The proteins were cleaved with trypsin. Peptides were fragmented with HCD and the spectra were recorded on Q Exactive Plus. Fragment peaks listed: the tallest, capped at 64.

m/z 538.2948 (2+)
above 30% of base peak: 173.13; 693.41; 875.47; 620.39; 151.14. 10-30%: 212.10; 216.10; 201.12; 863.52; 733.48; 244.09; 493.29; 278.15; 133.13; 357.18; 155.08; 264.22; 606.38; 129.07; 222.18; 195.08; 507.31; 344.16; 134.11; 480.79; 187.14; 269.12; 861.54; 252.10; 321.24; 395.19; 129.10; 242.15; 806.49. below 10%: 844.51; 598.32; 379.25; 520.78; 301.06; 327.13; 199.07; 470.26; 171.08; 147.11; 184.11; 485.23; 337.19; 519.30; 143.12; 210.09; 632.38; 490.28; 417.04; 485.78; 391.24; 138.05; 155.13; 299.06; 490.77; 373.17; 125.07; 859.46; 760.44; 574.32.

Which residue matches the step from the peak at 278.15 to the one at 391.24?
The step is 113.09; leucine or isoleucine (L/I) has residue mass 113.08 and matches it.

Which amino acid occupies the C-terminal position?
Lysine, i.e. K.

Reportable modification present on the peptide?
No, there is none to report.

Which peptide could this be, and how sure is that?
TVDQIQLMK
P(correct): 0.99

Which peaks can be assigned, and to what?
129.10,y1-18
147.11,y1
173.13,a2
201.12,b2
278.15,y2
357.18,internal DQI
391.24,y3
485.23,internal DQIQ
519.30,y4
632.38,y5
760.44,y6
875.47,y7

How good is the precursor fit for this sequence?
Computed m/z 538.2944, giving +0.7 ppm error.